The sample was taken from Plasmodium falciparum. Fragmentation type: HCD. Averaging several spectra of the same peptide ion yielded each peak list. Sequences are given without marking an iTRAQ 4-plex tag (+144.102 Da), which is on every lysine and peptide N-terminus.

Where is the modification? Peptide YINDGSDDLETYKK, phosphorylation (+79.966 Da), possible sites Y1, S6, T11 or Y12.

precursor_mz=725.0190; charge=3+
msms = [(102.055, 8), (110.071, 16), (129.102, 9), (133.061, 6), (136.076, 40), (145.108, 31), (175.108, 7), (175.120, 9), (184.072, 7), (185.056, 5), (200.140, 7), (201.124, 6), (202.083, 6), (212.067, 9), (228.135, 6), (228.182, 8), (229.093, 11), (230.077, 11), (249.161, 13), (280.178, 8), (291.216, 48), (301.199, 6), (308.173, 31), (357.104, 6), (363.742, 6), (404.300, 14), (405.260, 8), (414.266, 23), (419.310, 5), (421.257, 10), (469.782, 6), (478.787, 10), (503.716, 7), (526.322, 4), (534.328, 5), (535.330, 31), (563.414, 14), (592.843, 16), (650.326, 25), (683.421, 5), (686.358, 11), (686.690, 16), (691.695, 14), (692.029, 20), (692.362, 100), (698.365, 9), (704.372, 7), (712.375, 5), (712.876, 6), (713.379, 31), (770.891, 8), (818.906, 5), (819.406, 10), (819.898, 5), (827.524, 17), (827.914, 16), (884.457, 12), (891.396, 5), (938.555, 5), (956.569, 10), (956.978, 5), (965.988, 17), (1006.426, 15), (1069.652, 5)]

For b1 at 308.173, b2 at 421.257 and b4 at 650.326, S6 gives a match and placement on Y1 gives none. Ion evidence (y4(2+) at 414.266, y6(2+) at 535.330 and y4 at 827.524) fits S6, not T11. The modification must be on S6, not on Y12, to fit y4(2+) at 414.266, y6(2+) at 535.330 and y4 at 827.524. Site = S6; peptide = YINDGS(+79.97)DDLETYKK.

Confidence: firm, 99%
Matched peaks: parent-H3PO4(3+) = 692.362 | y1 = 291.216 | imm. Y = 136.076 | whole tag = 145.108 | y6(2+) = 535.330 | y10-H3PO4(2+) = 713.379 | b1 = 308.173 | b4 = 650.326 | y4(2+) = 414.266 | y4 = 827.524 | y12-H3PO4(2+) = 827.914 | y7(2+) = 592.843 | b8-H3PO4 = 1006.426 | y2 = 563.414 | y13-H3PO4(2+) = 884.457 | int. ND = 230.077 | b2 = 421.257 | y5 = 956.569 | y5(2+) = 478.787 | y11-H3PO4(2+) = 770.891 | y4-H2O(2+) = 405.260 | a1 = 280.178 | imm. E = 102.055 | int. IN-CO = 200.140 | int. IN = 228.135 | y3(2+) = 363.742 | int. ND-CO = 202.083 | y5-H2O(2+) = 469.782 | b7-H3PO4 = 891.396 | y6 = 1069.652 | y5-H2O = 938.555 | y6-H2O(2+) = 526.322